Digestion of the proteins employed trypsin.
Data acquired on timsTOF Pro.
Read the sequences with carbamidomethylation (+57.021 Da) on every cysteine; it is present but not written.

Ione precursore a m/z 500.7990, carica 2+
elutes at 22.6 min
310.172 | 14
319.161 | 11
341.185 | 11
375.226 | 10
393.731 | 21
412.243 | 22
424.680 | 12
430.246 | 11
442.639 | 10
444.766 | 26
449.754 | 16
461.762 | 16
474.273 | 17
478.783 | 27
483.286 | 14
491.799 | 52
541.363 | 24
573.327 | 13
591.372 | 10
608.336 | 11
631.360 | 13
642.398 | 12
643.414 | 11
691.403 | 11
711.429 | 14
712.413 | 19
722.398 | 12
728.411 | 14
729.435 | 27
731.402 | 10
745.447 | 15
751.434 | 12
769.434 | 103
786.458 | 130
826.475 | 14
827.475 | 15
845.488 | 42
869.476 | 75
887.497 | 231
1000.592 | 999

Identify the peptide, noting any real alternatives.
ITGSTLRPR (very high)

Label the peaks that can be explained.
541.363 (y4) | 642.398 (y5) | 786.458 (y7) | 393.731 (y7++) | 887.497 (y8) | 573.327 (b6) | 729.435 (b7) | 826.475 (b8) | 769.434 (y7-NH3) | 341.185 (b4-H2O) | 711.429 (b7-H2O) | 712.413 (b7-NH3) | 491.799 (parent-H2O++) | 1000.592 (parent)

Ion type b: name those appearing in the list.
b6, b7 and b8.

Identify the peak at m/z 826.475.
m/z 826.475 = b8; the first 8 residues (ITGSTLRP), charge 1+.

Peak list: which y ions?
y4, y5, y7 and y8.